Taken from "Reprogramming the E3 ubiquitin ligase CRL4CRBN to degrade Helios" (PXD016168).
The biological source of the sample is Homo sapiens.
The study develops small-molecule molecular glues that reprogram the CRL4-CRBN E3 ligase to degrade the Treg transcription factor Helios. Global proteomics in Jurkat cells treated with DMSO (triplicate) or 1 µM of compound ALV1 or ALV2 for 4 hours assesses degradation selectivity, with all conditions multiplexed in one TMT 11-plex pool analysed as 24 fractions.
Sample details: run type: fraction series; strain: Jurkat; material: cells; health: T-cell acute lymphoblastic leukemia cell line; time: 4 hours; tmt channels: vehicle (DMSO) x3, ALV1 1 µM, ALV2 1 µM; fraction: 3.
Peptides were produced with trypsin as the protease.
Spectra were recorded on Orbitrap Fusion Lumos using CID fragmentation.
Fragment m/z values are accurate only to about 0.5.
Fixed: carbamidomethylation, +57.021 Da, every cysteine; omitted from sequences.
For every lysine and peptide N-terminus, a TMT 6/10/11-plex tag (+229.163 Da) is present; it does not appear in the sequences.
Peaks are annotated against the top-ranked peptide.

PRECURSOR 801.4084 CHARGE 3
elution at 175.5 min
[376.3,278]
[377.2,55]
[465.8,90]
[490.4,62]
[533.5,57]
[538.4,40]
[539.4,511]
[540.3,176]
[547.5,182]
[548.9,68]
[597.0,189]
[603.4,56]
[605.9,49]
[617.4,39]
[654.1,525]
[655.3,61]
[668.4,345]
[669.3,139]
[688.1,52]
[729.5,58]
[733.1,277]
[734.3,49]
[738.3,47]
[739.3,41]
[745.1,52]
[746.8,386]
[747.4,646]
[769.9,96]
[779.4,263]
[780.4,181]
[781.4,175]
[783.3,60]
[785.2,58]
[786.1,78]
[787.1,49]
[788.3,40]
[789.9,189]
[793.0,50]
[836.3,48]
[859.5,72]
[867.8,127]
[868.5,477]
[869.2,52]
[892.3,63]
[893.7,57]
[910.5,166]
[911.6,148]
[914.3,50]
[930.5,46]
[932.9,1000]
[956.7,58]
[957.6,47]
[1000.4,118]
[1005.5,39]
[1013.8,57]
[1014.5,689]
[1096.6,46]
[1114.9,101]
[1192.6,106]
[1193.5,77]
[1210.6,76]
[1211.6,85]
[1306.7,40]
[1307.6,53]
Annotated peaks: 376.3: y1 | 539.4: y2 | 668.4: y3 | 910.5: y5 | 1096.6: y6 | 548.9: y6++ | 1210.6: y7 | 605.9: y7++ | 617.4: b3 | 930.5: b6 | 465.8: b6++ | 547.5: b7++ | 1192.6: b8 | 1306.7: b9 | 654.1: b9++ | 746.8: b10++ | 867.8: b12++ | 932.9: b13++ | 779.4: y4-H2O | 597.0: b8++ or y7-H2O++ | 377.2: y1 13C | 540.3: y2 13C | 669.3: y3 13C | 1193.5: b8 13C
Plausible peptides:
1. HYSPTDYVNWLEEYK: 0.99
Error: +1.6 ppm
Protein's organism: Homo sapiens
Precursor neutral mass: 2401.203 Da